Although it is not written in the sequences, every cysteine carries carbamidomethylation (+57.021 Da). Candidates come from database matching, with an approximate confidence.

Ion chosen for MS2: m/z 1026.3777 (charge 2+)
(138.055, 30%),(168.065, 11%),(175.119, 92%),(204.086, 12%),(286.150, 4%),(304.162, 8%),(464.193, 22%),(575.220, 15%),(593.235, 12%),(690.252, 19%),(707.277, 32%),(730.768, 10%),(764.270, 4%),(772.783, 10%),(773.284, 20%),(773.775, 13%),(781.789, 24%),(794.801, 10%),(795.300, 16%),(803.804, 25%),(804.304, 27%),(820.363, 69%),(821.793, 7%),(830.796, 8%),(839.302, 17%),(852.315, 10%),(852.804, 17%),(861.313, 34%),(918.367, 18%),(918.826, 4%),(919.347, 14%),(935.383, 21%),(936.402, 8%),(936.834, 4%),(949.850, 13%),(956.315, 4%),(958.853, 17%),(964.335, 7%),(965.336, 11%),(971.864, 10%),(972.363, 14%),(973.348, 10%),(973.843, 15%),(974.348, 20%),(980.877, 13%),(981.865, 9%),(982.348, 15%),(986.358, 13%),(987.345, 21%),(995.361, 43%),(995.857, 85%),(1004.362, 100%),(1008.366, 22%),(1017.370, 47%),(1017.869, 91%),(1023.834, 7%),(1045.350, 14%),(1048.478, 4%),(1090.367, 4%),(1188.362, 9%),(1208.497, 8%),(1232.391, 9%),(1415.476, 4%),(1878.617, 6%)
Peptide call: no reliable match
Measured neutral mass: 2050.741 Da

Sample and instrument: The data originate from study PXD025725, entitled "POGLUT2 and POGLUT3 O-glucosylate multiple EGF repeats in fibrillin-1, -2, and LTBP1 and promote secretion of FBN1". The sample analysed here came from Homo sapiens. Experimental condition: strain: HEK293T; material: recombinant protein purified from conditioned medium; genotype: wild type; protein: FBN1 C-terminal fragment. The peptides result from digestion with trypsin. Fragment spectra were generated by HCD and measured on Q Exactive.